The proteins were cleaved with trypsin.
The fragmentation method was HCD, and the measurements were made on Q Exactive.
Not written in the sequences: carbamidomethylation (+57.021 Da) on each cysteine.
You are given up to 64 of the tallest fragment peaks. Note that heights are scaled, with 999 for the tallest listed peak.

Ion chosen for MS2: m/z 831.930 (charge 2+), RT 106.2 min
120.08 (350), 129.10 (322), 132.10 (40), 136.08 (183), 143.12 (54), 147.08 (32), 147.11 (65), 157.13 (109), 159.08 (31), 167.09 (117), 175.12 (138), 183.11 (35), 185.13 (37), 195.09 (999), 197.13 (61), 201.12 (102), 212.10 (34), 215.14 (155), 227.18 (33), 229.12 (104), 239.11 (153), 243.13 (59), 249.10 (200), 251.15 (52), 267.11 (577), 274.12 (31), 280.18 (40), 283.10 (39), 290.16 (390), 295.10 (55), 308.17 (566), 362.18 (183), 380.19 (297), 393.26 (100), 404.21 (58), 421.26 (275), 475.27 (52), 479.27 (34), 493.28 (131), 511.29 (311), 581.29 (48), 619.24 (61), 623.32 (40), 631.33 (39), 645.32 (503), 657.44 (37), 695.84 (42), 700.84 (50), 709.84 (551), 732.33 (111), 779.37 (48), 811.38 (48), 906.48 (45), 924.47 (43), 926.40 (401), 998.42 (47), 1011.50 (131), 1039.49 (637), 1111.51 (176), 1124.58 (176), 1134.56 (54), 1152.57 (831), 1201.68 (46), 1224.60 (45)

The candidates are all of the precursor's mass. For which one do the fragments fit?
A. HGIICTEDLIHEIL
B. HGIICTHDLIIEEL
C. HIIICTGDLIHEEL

It's A: HGIICTEDLIHEIL. Ion matches (b and y): 12 for A, 5 for B and 2 for C.

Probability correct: 99%
Peak annotations:
b2	195.09
b10	1152.57
b9	1039.49
internal HE	267.11
b3	308.17
b12^2	709.84
b11^2	645.32
b8	926.40
b3-H2O	290.16
y4	511.29
internal IHE	380.19
b4	421.26
internal HE-H2O	249.10
internal IHE-H2O	362.18
a10	1124.58
internal EI-CO	215.14
internal HE-CO	239.11
y4-H2O	493.28
a2	167.09
internal DL	229.12
internal DL-CO	201.12
a4	393.26
internal EI	243.13
b10-H2O	1134.56
internal IH	251.15
b12-H2O^2	700.84
b7	811.38
b5	581.29
y10-H2O	1224.60
a3	280.18
y1	132.10
y2-H2O	227.18
internal IC	274.12